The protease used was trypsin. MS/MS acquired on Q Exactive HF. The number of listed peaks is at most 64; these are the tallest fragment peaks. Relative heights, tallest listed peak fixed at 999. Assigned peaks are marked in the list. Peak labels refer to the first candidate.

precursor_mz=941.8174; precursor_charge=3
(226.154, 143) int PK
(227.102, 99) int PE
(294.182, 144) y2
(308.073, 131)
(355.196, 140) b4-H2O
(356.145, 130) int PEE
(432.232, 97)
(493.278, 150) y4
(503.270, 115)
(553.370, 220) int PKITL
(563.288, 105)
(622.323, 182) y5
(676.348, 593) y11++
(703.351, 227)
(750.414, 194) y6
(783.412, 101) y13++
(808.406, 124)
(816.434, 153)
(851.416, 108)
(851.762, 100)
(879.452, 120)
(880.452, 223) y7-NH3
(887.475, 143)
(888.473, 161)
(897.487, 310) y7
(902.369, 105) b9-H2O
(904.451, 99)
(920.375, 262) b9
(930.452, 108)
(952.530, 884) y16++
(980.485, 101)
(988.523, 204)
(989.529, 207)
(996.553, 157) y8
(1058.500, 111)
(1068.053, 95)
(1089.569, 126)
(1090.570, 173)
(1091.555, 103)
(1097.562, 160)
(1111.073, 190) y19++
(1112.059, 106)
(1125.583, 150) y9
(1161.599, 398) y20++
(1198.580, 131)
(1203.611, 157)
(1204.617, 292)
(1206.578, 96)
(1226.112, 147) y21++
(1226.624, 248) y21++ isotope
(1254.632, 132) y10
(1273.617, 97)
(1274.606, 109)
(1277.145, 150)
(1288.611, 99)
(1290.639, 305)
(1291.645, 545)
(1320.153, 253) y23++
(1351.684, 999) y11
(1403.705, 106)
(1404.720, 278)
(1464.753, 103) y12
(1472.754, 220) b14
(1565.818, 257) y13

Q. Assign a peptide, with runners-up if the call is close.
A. LASTETSDDPKITLPEEVFKEAQFK (confidence 0.99)
Probably co-isolated: AVC(+57.02)M(+15.99)LSNTTAIAEAWAR, charge 2, m/z 940.95; its peaks: 432.232 y3, 503.270 y4, 703.351 y6, 816.434 y7, 887.475 y8, 988.523 y9, 1089.569 y10, 1203.611 y11, 1290.639 y12